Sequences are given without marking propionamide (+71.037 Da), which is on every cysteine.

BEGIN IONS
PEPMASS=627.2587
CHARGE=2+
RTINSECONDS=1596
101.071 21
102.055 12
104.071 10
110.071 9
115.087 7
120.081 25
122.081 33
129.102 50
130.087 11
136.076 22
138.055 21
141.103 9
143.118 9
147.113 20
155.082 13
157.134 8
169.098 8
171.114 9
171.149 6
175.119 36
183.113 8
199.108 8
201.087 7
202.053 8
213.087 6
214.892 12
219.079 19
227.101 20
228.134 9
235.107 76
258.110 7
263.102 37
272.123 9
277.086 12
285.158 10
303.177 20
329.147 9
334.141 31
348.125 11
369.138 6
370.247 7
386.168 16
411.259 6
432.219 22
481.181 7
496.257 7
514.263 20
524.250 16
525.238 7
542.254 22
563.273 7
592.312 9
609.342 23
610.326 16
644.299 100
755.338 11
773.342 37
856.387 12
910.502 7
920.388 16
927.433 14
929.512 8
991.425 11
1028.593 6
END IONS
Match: DFAM[Oxidation]EPDEQR
Match probability: 0.99
Error: -0.1 ppm; Backbone bonds with an ion: 7 of 9; Protein match: CCR4-NOT transcription complex subunit 1 domain-containing protein (PANT1444_LOCUS13039, A0A7S0EXF5)
Peaks accounted for: 101.071 [Q immonium], 102.055 [E immonium], 120.081 [F immonium], 175.119 [y1], 199.108 [internal EP-CO], 213.087 [internal PD], 219.079 [internal AM[Oxidation]], 227.101 [internal EP], 235.107 [a2], 258.110 [internal EQ], 263.102 [b2], 277.086 [internal M[Oxidation]E], 303.177 [y2], 334.141 [b3], 432.219 [y3], 644.299 [y5], 755.338 [y6-H2O], 773.342 [y6]

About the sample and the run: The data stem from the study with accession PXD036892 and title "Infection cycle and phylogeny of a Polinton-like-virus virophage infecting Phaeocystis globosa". Recorded for this sample: method: Q Exactive HF. Digest: trypsin. The fragmentation method was HCD.